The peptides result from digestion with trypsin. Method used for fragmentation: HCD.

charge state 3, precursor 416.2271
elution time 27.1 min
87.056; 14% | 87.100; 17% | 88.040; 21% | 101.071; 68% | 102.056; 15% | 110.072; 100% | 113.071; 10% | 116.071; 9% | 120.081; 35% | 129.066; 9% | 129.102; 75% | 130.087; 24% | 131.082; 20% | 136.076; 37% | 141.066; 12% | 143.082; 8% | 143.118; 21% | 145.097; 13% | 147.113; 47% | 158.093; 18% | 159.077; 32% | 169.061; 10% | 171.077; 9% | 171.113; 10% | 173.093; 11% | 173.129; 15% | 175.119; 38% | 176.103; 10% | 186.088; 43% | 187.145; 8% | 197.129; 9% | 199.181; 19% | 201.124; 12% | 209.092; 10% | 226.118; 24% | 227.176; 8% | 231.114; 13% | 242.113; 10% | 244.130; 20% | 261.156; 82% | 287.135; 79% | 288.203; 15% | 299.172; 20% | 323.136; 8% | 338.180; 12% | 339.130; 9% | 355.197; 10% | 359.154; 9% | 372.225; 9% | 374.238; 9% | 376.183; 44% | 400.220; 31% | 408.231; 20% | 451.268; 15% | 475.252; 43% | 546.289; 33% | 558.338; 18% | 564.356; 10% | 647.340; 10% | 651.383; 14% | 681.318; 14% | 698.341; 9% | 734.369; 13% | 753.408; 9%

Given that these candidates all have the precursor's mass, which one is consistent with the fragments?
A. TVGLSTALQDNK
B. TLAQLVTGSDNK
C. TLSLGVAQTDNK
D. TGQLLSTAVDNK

D; TGQLLSTAVDNK.

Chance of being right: 0.99
Fragment assignments: 87.056 [N immonium], 88.040 [D immonium], 101.071 [Q immonium], 129.102 [y1-18], 130.087 [y1-17], 131.082 [y2^2], 141.066 [b2-18], 147.113 [y1], 159.077 [b2], 244.130 [y2-17], 261.156 [y2], 287.135 [b3], 299.172 [int. GQL], 359.154 [y3-17], 372.225 [a4], 376.183 [y3], 400.220 [b4], 475.252 [y4], 546.289 [y5], 647.340 [y6], 734.369 [y7]